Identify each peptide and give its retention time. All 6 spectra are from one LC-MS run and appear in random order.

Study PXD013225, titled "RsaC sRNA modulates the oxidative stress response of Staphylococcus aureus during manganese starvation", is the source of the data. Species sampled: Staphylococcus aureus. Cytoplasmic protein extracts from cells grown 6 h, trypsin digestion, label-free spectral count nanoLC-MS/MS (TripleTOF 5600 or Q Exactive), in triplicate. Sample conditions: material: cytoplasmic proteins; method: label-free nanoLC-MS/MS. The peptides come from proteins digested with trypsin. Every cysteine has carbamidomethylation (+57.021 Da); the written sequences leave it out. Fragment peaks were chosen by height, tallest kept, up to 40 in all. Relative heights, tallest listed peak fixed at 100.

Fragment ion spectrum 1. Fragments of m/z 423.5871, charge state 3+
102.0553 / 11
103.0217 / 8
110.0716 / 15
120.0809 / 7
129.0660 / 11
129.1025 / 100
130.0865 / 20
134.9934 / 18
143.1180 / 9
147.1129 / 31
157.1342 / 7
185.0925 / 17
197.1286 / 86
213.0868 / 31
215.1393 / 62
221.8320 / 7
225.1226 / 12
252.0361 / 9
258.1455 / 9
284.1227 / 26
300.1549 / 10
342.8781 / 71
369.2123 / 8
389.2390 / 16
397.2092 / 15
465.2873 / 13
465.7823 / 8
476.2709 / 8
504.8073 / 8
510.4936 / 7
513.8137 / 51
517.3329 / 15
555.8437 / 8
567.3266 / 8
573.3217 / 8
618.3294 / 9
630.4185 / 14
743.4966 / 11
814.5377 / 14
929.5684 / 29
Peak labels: a1 102.0553, y1-H2O 129.1025, y1-NH3 130.0865, y1 147.1129, a2 215.1393, b2-H2O 225.1226, y2-H2O 258.1455, internal PDA 284.1227, internal DAL 300.1549, y9^3 342.8781, y3 389.2390, internal LPDA 397.2092, y8^2 465.2873, y9-H2O^2 504.8073, y9^2 513.8137, y4 517.3329, y5 630.4185, y6 743.4966, y7 814.5377, y8 929.5684
Suggested sequence: ELPDALIKLEK (prob. 99%)
Recorded at 118.2 min

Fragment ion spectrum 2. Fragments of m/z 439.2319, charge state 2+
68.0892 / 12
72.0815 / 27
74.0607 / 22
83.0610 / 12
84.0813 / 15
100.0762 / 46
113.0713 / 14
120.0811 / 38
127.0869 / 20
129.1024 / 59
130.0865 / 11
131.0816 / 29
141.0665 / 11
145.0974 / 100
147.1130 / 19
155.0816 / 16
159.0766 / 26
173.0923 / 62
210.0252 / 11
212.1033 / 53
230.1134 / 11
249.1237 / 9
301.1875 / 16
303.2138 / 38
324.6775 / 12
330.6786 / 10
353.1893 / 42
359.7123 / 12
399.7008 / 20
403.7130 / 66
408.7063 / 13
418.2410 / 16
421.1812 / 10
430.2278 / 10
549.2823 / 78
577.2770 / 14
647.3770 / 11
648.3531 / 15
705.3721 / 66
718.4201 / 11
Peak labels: V immonium 72.0815, T immonium 74.0607, K-NH3 immonium 84.0813, y1-H2O 129.1024, y1-NH3 130.0865, internal TG-CO 131.0816, internal TG-H2O 141.0665, a2 145.0974, y1 147.1130, b2-H2O 155.0816, internal TG 159.0766, b2 173.0923, b3-H2O 212.1033, b3 230.1134, y2 303.2138, y5^2 324.6775, y6^2 353.1893, y7^2 403.7130, y3 418.2410, parent-H2O^2 430.2278, y4 549.2823, y5 648.3531, y6 705.3721
Suggested sequence: ATGVMDRK (prob. 99%)
Recorded at 22.3 min

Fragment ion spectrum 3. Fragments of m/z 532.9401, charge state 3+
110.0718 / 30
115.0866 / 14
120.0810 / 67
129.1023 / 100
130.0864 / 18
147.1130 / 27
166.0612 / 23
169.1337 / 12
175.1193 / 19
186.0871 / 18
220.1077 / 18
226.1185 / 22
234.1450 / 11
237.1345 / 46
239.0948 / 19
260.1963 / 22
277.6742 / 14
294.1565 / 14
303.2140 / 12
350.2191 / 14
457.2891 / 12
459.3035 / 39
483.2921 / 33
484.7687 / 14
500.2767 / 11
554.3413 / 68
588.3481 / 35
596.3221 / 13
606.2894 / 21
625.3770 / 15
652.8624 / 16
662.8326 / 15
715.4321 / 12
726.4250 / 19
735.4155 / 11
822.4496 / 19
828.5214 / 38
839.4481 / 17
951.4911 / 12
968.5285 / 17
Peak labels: F immonium 120.0810, y1 175.1193, y2 303.2140, y4 459.3035, y5 588.3481, y10^2 606.2894, y11^2 662.8326, y6 735.4155, y7 822.4496, y8 951.4911
Suggested sequence: GSKLMEESFEGVKR (prob. 99%)
Recorded at 112.1 min

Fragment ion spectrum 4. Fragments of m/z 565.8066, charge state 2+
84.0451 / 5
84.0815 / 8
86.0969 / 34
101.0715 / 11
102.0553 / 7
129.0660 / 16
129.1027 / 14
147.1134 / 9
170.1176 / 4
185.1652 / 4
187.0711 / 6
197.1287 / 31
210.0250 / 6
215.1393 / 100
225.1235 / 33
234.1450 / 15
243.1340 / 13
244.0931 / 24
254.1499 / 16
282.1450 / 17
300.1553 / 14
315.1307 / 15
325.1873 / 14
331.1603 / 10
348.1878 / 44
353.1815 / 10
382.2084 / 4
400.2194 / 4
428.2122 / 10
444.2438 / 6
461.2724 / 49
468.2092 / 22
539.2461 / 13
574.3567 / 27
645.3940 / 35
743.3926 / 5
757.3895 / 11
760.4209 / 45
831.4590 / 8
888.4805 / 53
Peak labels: E-H2O immonium 84.0451, K-NH3 immonium 84.0815, L/I immonium 86.0969, internal GA-CO 101.0715, a1 102.0553, internal GA 129.0660, y1-H2O 129.1027, y1 147.1134, internal AD 187.0711, a2 215.1393, b2-H2O 225.1235, y2 234.1450, b2 243.1340, internal GAD 244.0931, b3-H2O 282.1450, b3 300.1553, internal GADA 315.1307, y3-NH3 331.1603, y3 348.1878, b4-H2O 353.1815, y4-NH3 444.2438, y4 461.2724, b5-H2O 468.2092, b6-H2O 539.2461, y5 574.3567, y6 645.3940, y7-NH3 743.3926, y7 760.4209, y8 831.4590, y9 888.4805
Suggested sequence: ELGADAIINSK (prob. 99%)
Recorded at 80.4 min

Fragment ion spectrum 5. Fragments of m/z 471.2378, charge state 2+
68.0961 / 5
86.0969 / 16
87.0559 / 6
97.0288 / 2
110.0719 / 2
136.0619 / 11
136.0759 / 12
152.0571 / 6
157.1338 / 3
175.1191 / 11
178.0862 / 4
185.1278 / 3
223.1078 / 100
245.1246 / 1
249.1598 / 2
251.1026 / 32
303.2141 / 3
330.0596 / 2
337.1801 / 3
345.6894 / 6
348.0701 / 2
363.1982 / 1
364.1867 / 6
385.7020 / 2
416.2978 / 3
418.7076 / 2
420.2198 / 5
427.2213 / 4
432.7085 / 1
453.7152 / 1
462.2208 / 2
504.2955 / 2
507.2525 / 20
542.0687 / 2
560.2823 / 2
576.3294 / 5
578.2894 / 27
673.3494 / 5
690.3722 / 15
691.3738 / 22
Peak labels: L/I immonium 86.0969, Y immonium 136.0759, internal LA-CO 157.1338, y1 175.1191, internal LA 185.1278, a2 223.1078, y2-NH3 245.1246, b2 251.1026, y3 363.1982, b3 364.1867, y4 420.2198, y5 507.2525, y6-H2O 560.2823, y6 578.2894, y7 691.3738
Suggested sequence: SYLASGTSR (prob. 99%)
Recorded at 39.8 min

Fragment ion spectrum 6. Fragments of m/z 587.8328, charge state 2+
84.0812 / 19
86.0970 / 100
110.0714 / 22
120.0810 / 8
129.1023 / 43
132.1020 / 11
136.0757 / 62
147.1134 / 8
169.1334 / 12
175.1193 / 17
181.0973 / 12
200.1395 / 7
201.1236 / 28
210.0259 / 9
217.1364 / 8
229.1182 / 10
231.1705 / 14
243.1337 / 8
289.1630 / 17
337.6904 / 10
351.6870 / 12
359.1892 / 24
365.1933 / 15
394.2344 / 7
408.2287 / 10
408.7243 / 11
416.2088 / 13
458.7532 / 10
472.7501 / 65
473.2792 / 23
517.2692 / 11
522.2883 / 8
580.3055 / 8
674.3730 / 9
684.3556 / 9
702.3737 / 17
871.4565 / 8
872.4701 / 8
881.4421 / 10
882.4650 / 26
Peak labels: L/I immonium 86.0970, H immonium 110.0714, y1 132.1020, a2 200.1395, y2 231.1705, b6^2 351.6870, b3 365.1933, b7^2 408.2287, b8^2 472.7501, b9^2 522.2883, a6 674.3730, b6-H2O 684.3556, b6 702.3737
Suggested sequence: INHVTHIEVI (prob. 98%)
Recorded at 102.7 min